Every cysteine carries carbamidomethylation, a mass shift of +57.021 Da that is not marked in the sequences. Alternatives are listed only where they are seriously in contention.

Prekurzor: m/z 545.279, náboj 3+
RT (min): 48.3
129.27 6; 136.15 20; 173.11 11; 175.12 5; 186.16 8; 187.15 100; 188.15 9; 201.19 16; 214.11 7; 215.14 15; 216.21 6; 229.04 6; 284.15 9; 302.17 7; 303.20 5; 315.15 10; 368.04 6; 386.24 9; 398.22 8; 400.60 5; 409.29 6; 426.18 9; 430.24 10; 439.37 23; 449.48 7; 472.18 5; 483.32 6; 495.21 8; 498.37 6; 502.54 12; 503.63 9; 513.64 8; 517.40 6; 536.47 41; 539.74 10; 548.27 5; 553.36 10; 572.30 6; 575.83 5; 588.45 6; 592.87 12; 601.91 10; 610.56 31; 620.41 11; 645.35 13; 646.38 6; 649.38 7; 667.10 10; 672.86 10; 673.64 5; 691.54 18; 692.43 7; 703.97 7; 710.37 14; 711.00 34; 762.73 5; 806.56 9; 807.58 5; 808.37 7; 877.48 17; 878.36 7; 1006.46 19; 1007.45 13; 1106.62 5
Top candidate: TLSLNVEADAGMEKR [99%]
Mods: none
Chemical formula: C67H116N20O25S
Calculated monoisotopic mass: 1632.8141 Da
Explained intensity: 54%
Bonds covered: 11 of 14
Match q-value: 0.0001
From protein: Formylmethanofuran dehydrogenase subunit A (Mext_1826, A0ABF7PFH0)
Identified fragments: y1 at 175.12, y5 at 620.41, y6 at 691.54, y7 at 806.56, y8 at 877.48, y8^2+ at 439.37, y9 at 1006.46, y10^2+ at 553.36, y11^2+ at 610.56, y12^2+ at 667.10, y13^2+ at 710.37, b2 at 215.14, b3 at 302.17, b11^2+ at 536.47, y8-H2O^2+ at 430.24, b3-H2O at 284.15, b12-H2O^2+ at 592.87, a2 at 187.15, p-H2O^3+ at 539.74, y6 isotope at 692.43, y7 isotope at 807.58, y8 isotope at 878.36, y9 isotope at 1007.45

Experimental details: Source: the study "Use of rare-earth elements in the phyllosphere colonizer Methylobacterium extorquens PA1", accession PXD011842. The origin of the sample is Methylorubrum extorquens PA1. Sample details: strain: PA1; material: bacterial cells; setting: in planta (Arabidopsis thaliana phyllosphere). The protease here was trypsin. Measured on Orbitrap Fusion (HCD). Fragment masses are of low resolution, good to about 0.5 m/z.